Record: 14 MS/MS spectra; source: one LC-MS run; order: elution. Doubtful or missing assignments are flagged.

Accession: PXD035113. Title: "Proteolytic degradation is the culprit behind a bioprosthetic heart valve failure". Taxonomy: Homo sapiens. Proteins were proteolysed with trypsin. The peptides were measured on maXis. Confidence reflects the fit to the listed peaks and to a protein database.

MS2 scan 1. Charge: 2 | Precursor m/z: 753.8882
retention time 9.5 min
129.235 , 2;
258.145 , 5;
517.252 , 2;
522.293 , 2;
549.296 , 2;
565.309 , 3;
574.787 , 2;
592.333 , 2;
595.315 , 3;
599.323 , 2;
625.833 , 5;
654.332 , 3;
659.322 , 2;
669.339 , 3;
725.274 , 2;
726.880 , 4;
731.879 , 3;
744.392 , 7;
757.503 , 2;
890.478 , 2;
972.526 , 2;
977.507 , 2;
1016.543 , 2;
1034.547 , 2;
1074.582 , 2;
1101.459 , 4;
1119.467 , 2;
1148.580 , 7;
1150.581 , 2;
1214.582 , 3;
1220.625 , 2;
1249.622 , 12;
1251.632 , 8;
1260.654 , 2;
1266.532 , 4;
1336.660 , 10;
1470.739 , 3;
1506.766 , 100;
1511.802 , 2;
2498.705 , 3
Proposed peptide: [Carbamidomethyl]-ISTGGGETEETLKK (confidence 35%)
Interpreted peaks: 258.145 [b2] | 574.787 [y11^2] | 977.507 [y8] | 1016.543 [y9-18] | 1034.547 [y9] | 1101.459 [b11-18] | 1119.467 [b11] | 1148.580 [y11] | 1249.622 [y12] | 1336.660 [y13] | 1506.766 [p]

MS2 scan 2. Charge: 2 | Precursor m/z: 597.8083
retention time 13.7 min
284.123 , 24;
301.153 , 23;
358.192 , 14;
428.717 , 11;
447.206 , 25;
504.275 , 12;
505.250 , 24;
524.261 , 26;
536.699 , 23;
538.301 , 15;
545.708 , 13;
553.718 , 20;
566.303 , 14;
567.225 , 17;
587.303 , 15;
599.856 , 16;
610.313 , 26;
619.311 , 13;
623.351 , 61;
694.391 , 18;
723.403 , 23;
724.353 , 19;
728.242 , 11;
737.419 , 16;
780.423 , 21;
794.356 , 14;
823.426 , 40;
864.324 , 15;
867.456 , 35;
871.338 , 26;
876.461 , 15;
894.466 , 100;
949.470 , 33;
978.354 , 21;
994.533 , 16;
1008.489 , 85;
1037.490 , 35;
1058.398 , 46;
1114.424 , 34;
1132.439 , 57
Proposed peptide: AEATTLHVAPQG (confidence 70%)
Interpreted peaks: 284.123 [y3-17] | 301.153 [y3] | 587.303 [b6] | 724.353 [b7] | 823.426 [b8] | 876.461 [b9-18] | 894.466 [b9] | 994.533 [y10]

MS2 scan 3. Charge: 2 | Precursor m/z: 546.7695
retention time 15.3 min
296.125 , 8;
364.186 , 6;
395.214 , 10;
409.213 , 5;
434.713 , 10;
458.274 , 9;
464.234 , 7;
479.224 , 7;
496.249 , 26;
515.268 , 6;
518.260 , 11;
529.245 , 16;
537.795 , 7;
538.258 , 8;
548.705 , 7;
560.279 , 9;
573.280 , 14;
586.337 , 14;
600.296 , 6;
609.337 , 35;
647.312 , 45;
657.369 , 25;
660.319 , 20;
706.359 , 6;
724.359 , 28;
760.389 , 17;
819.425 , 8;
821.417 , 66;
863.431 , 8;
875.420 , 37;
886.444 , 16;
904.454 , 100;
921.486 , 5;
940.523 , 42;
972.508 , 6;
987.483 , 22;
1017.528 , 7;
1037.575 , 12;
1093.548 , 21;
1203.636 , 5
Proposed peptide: STT[Dehydrated]PDITGYR (confidence 85%)
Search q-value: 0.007
Interpreted peaks: 296.125 [internal T[Dehydrated]PD] | 479.224 [y4-17] | 496.249 [y4] | 538.258 [p-17^2] | 609.337 [y5] | 706.359 [y6-18] | 724.359 [y6] | 821.417 [y7] | 886.444 [y8-18] | 904.454 [y8] | 987.483 [y9-18]

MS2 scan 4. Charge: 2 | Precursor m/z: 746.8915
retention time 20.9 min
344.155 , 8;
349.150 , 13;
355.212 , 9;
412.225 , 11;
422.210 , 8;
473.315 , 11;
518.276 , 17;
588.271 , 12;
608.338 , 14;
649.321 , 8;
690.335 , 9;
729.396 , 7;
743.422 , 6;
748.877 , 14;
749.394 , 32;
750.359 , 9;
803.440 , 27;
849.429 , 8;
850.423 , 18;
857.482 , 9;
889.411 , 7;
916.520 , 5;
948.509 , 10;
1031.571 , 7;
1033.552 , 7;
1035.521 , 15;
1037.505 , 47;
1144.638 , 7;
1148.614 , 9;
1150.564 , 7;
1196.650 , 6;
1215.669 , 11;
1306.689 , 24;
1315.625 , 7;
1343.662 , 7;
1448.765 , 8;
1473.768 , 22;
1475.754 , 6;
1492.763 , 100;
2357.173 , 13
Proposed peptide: YNALDLTNN[Deamidated]GKLR (confidence 75%) / GQGTLSVVTMYHAK with an M+1 precursor (confidence 5%) / YNALDLTN[Deamidated]NGKLR (confidence 5%)
Interpreted peaks, taking the likeliest candidate: 349.150 [b3] | 473.315 [y4] | 608.338 [y11^2] | 690.335 [b6] | 803.440 [y7] | 916.520 [y8] | 1144.638 [y10] | 1215.669 [y11]

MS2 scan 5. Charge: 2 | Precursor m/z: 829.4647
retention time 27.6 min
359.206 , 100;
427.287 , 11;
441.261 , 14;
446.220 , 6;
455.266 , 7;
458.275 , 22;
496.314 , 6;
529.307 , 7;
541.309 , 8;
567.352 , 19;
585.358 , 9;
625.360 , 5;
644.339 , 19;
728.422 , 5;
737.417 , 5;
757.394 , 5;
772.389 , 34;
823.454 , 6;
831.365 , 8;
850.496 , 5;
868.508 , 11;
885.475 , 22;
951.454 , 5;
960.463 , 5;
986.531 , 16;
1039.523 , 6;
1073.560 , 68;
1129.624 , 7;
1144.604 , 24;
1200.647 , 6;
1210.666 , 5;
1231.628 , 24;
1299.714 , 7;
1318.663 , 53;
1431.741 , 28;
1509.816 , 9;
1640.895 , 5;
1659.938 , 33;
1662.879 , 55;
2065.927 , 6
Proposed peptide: LLIYAAST[Dehydrated]LQSGVPSR (confidence 15%) / LLIYAAS[Dehydrated]TLQSGVPSR (confidence 10%) / LLIYAASTLQS[Dehydrated]GVPSR (confidence 10%)
Localization is not certain.
Interpreted peaks, taking the likeliest candidate: 1200.647 [b12] | 1299.714 [b13] | 1318.663 [y13] | 1431.741 [y14]

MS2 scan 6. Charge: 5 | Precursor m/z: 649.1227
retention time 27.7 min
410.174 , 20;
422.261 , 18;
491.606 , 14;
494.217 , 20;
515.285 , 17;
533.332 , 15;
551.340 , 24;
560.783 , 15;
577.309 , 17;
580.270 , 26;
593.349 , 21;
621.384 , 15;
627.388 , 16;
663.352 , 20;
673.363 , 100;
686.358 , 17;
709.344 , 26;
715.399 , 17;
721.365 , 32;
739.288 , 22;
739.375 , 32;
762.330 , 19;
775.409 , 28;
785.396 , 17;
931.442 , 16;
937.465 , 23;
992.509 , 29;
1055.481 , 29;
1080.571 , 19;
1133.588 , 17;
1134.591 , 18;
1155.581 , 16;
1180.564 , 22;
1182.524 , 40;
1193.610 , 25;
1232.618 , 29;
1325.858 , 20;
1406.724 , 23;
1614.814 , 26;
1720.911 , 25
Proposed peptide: unidentified

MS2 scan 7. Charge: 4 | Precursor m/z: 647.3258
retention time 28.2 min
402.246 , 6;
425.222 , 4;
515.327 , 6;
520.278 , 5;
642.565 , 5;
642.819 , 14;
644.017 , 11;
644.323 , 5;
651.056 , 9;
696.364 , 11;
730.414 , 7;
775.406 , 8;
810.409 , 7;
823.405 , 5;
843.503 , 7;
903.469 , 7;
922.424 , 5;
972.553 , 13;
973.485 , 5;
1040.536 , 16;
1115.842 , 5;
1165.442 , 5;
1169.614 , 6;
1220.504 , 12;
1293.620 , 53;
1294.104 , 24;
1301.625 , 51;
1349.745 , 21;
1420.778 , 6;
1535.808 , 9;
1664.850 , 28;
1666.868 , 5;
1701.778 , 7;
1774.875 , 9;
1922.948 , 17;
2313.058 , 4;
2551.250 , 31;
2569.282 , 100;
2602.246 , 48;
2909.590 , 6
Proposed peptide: QKPDGVFQEDAPVIHQEMIGGLR plus a sodium ion in place of a proton (+21.982 Da), site not determined (confidence 40%)
Interpreted peaks: 402.246 [y4] | 515.327 [y5] | 642.819 [p-18^4] | 775.406 [y7] | 903.469 [y8] | 922.424 [b8] | 1040.536 [y9] | 1220.504 [b11-17] | 1349.745 [y12] | 1420.778 [y13] | 1535.808 [y14] | 1664.850 [y15] | 1774.875 [y16-18] | 1922.948 [y17-17] | 2313.058 [y21-17]

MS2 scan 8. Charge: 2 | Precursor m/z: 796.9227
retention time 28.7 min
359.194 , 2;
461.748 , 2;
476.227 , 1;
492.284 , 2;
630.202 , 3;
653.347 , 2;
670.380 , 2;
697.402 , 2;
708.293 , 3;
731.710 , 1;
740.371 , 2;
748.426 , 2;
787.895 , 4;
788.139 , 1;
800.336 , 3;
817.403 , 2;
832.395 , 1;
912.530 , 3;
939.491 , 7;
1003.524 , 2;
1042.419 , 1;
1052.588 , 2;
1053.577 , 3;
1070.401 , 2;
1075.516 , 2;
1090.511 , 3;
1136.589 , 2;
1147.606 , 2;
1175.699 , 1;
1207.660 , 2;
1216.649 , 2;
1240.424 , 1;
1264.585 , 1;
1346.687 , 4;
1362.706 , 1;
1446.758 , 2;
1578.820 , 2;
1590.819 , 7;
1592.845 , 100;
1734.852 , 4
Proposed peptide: RPW[Oxidation]NVASLIYETK (confidence 20%) / RP[Oxidation]WNVASLIYETK (confidence 15%)
Localization is not certain.
Interpreted peaks, taking the likeliest candidate: 359.194 [y3-18] | 461.748 [b8-18^2] | 653.347 [y5] | 740.371 [b6] | 748.426 [y6-18] | 1053.577 [b9] | 1216.649 [b10] | 1446.758 [b12] | 1592.845 [p]

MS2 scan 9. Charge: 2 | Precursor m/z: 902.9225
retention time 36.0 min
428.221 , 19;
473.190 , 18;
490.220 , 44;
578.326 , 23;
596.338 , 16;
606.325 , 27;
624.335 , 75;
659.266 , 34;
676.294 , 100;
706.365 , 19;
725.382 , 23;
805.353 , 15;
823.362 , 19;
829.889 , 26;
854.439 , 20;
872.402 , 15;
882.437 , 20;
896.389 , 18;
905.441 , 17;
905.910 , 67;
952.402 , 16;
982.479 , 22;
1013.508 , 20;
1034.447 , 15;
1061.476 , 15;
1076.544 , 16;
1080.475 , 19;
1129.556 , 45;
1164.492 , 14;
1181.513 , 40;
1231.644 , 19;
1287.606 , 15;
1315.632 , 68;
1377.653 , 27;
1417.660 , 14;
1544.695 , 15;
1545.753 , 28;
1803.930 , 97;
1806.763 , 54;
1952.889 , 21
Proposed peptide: EQLGPVTQEFWDNLE (confidence 99%)
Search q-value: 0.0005
Termini: one end was not made by the enzyme
Interpreted peaks: 428.221 [b4] | 473.190 [y4-17] | 490.220 [y4] | 596.338 [a6] | 606.325 [b6-18] | 624.335 [b6] | 659.266 [y5-17] | 676.294 [y5] | 725.382 [b7] | 805.353 [y6-18] | 823.362 [y6] | 952.402 [y7] | 982.479 [b9] | 1080.475 [y8] | 1129.556 [b10] | 1164.492 [y9-17] | 1181.513 [y9] | 1315.632 [b11] | 1377.653 [y11] | 1544.695 [b13]

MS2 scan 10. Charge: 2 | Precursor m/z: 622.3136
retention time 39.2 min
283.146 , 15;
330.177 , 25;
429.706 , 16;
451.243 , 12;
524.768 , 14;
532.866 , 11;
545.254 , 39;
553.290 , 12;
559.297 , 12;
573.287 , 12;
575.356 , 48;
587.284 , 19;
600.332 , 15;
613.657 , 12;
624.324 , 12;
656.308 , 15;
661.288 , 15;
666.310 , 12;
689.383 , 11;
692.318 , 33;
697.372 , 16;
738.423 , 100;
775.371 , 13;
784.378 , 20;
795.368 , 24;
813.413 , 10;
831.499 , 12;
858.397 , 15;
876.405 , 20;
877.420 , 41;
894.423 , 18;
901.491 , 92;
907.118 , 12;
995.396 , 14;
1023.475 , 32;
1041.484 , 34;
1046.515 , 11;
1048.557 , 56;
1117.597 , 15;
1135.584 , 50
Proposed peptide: M[Oxidation]HIFFTTFAL (confidence 35%) / MH[Oxidation]IFFTTFAL (confidence 5%)
Localization is not certain.
Interpreted peaks, taking the likeliest candidate: 545.254 [b4] | 692.318 [b5] | 775.371 [b6-18] | 876.405 [b7-18] | 894.423 [b7] | 1023.475 [b8-18] | 1041.484 [b8]

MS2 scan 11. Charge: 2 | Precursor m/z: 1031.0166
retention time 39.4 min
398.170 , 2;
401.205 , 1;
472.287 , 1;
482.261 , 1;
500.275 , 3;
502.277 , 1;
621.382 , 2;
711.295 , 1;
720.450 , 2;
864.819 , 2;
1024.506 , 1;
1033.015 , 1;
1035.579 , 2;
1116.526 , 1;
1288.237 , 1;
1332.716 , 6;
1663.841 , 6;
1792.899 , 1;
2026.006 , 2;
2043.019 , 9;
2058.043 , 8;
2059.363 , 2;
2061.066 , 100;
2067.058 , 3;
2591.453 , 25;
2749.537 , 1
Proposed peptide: SYFPESW[Oxidation]LWEVHLVPR (confidence 35%)
Interpreted peaks: 398.170 [b3] | 621.382 [y5] | 711.295 [b6] | 720.450 [y6] | 1035.579 [y8] | 1332.716 [y10-18] | 1663.841 [y13] | 1792.899 [y14-18]

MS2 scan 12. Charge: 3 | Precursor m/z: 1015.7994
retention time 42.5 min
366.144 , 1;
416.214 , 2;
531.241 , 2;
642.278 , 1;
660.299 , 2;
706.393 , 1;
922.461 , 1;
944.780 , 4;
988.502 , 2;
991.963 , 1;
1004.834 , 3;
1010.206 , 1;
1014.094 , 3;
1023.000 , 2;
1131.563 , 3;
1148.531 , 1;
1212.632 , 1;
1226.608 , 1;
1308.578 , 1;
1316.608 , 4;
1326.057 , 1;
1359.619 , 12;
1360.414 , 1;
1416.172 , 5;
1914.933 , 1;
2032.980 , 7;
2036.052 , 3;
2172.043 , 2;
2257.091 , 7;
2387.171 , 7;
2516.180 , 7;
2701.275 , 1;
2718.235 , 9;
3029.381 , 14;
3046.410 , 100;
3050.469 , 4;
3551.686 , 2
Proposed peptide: TNISDEESEQATEMLVHN[Ammonia-loss]AQNLM[Oxidation]QSVK (confidence 10%) / TNISDEESEQATEMLVHNAQN[Ammonia-loss]LM[Oxidation]QSVK (confidence 10%) / TNISDEESEQATEMLVHNAQNLM[Oxidation]Q[Ammonia-loss]SVK (confidence 5%) / TNISDEESEQATEMLVHNAQ[Ammonia-loss]NLM[Oxidation]QSVK (confidence 5%)
Localization is not certain.
Interpreted peaks, taking the likeliest candidate: 416.214 [b4] | 531.241 [b5] | 642.278 [b6-18] | 1131.563 [y10] | 2257.091 [y20]

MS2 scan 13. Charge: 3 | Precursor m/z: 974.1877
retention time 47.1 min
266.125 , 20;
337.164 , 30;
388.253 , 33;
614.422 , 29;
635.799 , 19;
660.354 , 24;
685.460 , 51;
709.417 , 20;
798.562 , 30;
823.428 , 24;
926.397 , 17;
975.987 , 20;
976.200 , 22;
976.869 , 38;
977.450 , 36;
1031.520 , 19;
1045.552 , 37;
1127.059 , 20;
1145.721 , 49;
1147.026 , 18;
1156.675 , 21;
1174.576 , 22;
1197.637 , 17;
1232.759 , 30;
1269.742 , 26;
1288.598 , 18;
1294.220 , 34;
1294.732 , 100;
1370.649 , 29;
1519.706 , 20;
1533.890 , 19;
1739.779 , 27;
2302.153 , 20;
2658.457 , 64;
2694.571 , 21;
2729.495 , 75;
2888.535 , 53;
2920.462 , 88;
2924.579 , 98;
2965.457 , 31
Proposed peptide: [Carbamidomethyl]-WEDPGKQLYNVEATSYALLALLQLK (confidence 30%)
Interpreted peaks: 388.253 [y3] | 614.422 [y5] | 635.799 [b10-18^2] | 685.460 [y6] | 1145.721 [y10] | 1232.759 [y11] | 1288.598 [b10] | 1370.649 [b11-17] | 1533.890 [y14]

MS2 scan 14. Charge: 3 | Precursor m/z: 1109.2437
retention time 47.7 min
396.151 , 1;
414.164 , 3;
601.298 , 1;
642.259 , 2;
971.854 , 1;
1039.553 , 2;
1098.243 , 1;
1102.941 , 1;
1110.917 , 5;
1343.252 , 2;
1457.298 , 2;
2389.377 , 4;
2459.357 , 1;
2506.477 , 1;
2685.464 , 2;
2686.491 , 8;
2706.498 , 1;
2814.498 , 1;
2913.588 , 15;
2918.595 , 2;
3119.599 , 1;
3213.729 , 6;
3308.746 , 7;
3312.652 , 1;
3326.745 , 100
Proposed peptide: unidentified